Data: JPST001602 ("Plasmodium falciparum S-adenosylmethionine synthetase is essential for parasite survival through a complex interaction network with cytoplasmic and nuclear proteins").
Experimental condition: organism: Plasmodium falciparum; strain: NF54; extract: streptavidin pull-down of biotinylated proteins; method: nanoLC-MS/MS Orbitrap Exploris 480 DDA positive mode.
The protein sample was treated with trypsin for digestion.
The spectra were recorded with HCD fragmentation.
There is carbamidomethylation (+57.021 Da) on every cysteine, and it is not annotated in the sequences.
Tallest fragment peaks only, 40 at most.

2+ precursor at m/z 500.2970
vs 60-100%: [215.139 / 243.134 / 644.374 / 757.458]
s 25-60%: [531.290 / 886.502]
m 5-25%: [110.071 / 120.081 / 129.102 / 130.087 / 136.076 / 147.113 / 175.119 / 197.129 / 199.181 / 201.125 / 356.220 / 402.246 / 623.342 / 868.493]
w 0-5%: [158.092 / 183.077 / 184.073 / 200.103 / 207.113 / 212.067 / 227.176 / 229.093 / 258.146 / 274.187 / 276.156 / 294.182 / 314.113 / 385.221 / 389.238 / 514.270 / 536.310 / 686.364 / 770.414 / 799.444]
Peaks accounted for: 175.12 y1 +R | 274.19 y2 +V | 402.25 y3 +Q | 531.29 y4 +E | 644.37 y5 +L | 757.46 y6 +I | 886.50 y7 +E | 243.13 b2 +LE | 356.22 b3 +I | 158.09 y1-NH3 | 385.22 y3-NH3 | 868.49 y7-H2O | 215.14 a2 | 199.18 internal-IL-CO | 227.18 internal-IL
Ranking:
1. LEILEQVR (confidence 0.99)
PTMs: none | Precursor error: +3.4 ppm | Neutral mass: 998.579 Da